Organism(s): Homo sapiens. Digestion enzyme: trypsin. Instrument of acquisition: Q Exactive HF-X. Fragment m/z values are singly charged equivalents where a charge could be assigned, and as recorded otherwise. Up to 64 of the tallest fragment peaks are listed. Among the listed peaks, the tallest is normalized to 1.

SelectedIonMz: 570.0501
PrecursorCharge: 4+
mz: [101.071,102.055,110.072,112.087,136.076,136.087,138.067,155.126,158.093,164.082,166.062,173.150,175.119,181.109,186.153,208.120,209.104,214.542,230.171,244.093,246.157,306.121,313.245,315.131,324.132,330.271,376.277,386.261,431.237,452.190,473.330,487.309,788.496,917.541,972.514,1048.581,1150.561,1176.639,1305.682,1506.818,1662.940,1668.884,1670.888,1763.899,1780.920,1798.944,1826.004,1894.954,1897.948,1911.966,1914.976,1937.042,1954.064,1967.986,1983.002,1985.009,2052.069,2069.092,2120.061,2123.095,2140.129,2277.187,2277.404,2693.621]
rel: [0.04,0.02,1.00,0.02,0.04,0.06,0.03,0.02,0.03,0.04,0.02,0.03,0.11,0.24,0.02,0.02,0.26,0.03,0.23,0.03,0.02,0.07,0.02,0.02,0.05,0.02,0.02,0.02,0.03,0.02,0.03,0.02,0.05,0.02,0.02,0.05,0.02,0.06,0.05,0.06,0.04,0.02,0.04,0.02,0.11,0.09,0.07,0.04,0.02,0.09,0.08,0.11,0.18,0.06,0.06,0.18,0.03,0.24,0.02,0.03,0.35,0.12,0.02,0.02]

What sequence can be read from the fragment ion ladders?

At charge 4+, a precursor m/z of 570.0501 gives a neutral mass of 2276.171 Da.

The y-ion series, read from the C-terminus, with a start of 19.018 (water plus a proton):
y1 175.119: +156.101 = R
y2 246.157: +71.038 = A
y4 431.237: +185.080 = a mass that would fit A + N, or G + Q
y5 788.496: +357.259 = K(+229.16)
y6 917.541: +129.045 = E
y7 1048.581: +131.040 = M
y8 1176.639: +128.058 = Q
y9 1305.682: +129.043 = E
y10 1662.940: +357.258 = K(+229.16)
y11 1826.004: +163.064 = Y
y12 1954.064: +128.060 = Q
y13 2069.092: +115.028 = D
y14 2140.129: +71.037 = A
Gap from the last y ion to MH+: 137.05 = H

b-ion ladder, read starting at the N-terminus, from a single proton (1.007):
b2 209.104: +208.097 = a mass that would fit A + H
b3 324.132: +115.028 = D
b4 452.190: +128.058 = Q
b6 972.514: +520.324 = a mass that would fit K(+229.16) + Y

Putting the steps together: HADQYK[TMT6plex]EQMEK[TMT6plex]<185.080>AR. This is not a full sequence.

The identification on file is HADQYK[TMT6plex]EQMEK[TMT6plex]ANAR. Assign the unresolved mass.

AN accounts for the 185.080 gap (calc. 185.080).
Whole peptide: calculated 2276.174 Da, measured 2276.171.

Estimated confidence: near certain
Peak assignments:
mz,ion
175.12,y1+
246.16,y2+
431.24,y4+
788.50,y5+
917.54,y6+
1048.58,y7+
1176.64,y8+
1305.68,y9+
1662.94,y10+
1826.00,y11+
1954.06,y12+
2069.09,y13+
2140.13,y14+
209.10,b2+
324.13,b3+
452.19,b4+
972.51,b6+
158.09,y1-NH3+
1937.04,y12-NH3+
2052.07,y13-NH3+
2123.10,y14-NH3+
306.12,b3-H2O+
181.11,a2+
2277.19,parent+
244.09,internal DQ
315.13,internal ADQ
487.31,internal K[TMT6plex]E
101.07,immonium Q
102.06,immonium E
110.07,immonium H
112.09,immonium R-NH3
136.08,immonium Y
230.17,cleaved tag